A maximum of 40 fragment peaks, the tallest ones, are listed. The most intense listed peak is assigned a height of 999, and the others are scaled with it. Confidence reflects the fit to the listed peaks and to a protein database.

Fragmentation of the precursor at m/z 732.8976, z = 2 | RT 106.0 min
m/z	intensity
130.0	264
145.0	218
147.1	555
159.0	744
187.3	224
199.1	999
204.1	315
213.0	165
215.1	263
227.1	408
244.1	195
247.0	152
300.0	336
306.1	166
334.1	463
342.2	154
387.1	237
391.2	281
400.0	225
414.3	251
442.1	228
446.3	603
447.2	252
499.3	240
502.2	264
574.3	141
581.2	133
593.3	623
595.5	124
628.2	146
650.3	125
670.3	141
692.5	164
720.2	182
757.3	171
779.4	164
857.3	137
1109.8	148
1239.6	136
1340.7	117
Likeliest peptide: LLEGSWSVFWIK, 0.99
Molecular formula: C73H105N15O17 | Precursor error: -0.4 ppm | Protein: Serine incorporator 5 (serinc5, Q803X0) | Position in protein: 422-433 | Organism: Danio rerio | Order not shown by the fragments: G4-W6, W10-I11
Annotated peaks: {"y1": 147.1, "y3": 446.3, "y4": 593.3, "y5": 692.5, "y6": 779.4, "y9": 1109.8, "b2": 227.1, "y1-NH3": 130.0, "a2": 199.1, "imm(W)": 159.0, "y3 isotope": 447.2}

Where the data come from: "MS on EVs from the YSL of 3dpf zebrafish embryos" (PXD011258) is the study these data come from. The sample material stems from Danio rerio. The protease here was trypsin. Mass spectrometer: LTQ Orbitrap. Fragmentation method: HCD. Fragment masses are of low resolution, good to about 0.5 m/z.